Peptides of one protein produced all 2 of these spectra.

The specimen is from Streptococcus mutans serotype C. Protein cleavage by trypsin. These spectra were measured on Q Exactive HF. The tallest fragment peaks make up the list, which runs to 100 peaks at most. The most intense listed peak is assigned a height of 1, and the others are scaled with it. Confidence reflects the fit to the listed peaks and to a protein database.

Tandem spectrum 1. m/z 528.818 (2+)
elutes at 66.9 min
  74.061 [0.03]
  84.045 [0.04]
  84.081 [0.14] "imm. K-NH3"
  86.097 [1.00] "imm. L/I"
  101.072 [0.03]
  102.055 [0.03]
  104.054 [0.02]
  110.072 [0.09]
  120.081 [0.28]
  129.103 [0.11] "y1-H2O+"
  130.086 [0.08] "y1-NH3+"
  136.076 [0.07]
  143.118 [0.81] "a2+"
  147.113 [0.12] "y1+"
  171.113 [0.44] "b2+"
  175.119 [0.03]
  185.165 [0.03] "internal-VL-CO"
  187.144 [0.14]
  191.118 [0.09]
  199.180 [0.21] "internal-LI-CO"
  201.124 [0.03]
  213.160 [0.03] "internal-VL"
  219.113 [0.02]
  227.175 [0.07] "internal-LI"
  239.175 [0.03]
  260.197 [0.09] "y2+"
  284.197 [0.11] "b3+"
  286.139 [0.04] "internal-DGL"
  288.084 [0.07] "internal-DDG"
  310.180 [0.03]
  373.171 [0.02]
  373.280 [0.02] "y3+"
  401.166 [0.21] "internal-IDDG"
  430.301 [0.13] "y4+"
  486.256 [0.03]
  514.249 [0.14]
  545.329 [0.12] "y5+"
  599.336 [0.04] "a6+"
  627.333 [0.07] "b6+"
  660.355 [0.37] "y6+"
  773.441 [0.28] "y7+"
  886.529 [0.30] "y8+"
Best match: AVLIDDGLIK (high)

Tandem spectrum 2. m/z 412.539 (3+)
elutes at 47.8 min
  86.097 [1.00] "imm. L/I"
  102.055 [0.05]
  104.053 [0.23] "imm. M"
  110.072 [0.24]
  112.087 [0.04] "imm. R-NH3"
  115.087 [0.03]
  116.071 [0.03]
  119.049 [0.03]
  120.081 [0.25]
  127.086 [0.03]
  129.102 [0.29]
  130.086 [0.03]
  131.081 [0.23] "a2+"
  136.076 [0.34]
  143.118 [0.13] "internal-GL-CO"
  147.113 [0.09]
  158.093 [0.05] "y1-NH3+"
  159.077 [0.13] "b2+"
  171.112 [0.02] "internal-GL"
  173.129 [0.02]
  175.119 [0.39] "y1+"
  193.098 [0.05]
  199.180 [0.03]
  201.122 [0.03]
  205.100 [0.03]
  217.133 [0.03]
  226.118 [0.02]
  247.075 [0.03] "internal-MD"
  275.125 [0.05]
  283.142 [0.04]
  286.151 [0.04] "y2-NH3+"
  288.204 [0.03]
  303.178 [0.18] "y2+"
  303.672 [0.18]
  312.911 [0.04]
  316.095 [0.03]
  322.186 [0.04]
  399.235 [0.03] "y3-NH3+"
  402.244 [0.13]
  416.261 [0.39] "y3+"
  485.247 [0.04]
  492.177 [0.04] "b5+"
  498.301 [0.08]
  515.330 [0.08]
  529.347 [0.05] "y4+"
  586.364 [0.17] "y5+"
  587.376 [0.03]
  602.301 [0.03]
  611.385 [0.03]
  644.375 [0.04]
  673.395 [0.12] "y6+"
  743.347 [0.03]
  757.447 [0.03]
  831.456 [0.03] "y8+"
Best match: SAMDSASGLIQR (high)

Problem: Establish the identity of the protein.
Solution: ABC transporter ATP-binding protein (rgpDc, O82876).

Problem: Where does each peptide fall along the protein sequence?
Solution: AVLIDDGLIK (221-230), SAMDSASGLIQR (387-398).

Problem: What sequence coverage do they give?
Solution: 5% coverage, from 22 of 405 residues.